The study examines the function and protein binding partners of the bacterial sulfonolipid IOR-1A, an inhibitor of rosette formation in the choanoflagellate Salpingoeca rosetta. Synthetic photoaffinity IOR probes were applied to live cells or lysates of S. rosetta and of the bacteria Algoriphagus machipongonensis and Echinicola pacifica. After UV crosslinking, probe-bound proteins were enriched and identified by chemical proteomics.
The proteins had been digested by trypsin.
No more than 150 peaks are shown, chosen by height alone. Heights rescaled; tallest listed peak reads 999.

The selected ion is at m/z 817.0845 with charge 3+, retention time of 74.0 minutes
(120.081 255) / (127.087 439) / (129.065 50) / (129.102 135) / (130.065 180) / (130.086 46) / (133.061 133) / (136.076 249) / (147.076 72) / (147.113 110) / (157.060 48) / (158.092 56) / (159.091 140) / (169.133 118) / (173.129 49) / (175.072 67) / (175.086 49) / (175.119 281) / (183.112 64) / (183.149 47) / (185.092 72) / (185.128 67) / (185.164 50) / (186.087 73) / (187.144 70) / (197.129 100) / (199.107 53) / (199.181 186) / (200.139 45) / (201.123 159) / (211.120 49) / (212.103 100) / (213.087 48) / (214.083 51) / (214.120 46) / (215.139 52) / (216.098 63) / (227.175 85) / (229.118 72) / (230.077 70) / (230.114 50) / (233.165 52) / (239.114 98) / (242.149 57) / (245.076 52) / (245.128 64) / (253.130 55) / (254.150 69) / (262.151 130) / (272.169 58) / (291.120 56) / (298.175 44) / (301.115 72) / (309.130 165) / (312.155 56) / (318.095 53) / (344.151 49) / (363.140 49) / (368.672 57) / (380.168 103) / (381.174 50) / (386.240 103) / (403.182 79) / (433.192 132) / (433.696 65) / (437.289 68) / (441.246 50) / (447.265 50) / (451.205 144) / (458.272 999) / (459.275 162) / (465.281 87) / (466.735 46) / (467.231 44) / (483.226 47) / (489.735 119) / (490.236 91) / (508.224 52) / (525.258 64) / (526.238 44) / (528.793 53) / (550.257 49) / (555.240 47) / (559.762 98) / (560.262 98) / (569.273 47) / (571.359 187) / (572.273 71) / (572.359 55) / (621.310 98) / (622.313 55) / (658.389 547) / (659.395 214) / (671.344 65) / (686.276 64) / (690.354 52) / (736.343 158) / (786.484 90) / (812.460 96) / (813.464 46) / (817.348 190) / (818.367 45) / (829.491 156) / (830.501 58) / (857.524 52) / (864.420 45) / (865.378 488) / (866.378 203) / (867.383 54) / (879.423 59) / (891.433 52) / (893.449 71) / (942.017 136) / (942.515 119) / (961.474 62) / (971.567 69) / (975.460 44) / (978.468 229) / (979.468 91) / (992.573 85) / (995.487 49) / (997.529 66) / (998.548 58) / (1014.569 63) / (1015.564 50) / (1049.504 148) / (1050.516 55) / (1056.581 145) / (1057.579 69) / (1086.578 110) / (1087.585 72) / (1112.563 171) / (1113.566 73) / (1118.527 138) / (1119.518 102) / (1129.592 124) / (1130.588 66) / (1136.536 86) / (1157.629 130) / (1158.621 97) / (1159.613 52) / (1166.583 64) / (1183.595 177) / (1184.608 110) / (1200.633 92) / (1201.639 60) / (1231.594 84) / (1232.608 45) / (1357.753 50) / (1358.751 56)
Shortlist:
1) NGHAAGLDELASLADNAK[+43.0058]SLPVSR 90%
Mods: carbamylation on K18
Molecular formula: C102H169N33O37
Precursor error: -1.6 ppm
Bonds covered: 19 of 23
Source protein: GH18 domain-containing protein (PTSG_04427, F2U8J0)
Location: 48-71
Order not fixed by the main ion series: N1-H3, N16-A17, P21-V22
Peak annotations:
129.065: int(AG)
158.092: y1-NH3
169.133: int(PV-CO)
173.129: int(SL-CO)
175.119: y1
183.112: int(SL-H2O)
185.128: int(LA)
186.087: int(NA)
197.129: int(PV)
201.123: int(SL)
229.118: int(LD)
230.077: int(DN)
242.149: int(AGL)
245.076: int(DE)
245.128: y2-NH3
262.151: y2
291.120: b3-H2O
298.175: int(SLP)
301.115: int(ADN)
309.130: b3
363.140: b4-NH3
368.672: b8++
380.168: b4
381.174: b4 isotope
433.192: b9++
433.696: b9++ isotope
441.246: y4-NH3
451.205: b5
458.272: y4
459.275: y4 isotope
489.735: b10++
490.236: b10++ isotope
508.224: b6
525.258: b11++
559.762: b12-H2O++
560.262: b12-H2O++ isotope
571.359: y5
572.359: y5 isotope
621.310: b7
622.313: b7 isotope
658.389: y6
659.395: y6 isotope
736.343: b8
812.460: y7-NH3
813.464: y7-NH3 isotope
829.491: y7
830.501: y7 isotope
865.378: b9
866.378: b9 isotope
867.383: b9 2nd isotope
978.468: b10
979.468: b10 isotope
997.529: y9-NH3
1014.569: y9
1015.564: y9 isotope
1049.504: b11
1050.516: b11 isotope
1112.563: y10-NH3
1113.566: y10-NH3 isotope
1118.527: b12-H2O
1129.592: y10
1130.588: y10 isotope
1136.536: b12
1183.595: y11-NH3
1184.608: y11-NH3 isotope
1200.633: y11
1201.639: y11 isotope
1231.594: b13-H2O
1232.608: b13-H2O isotope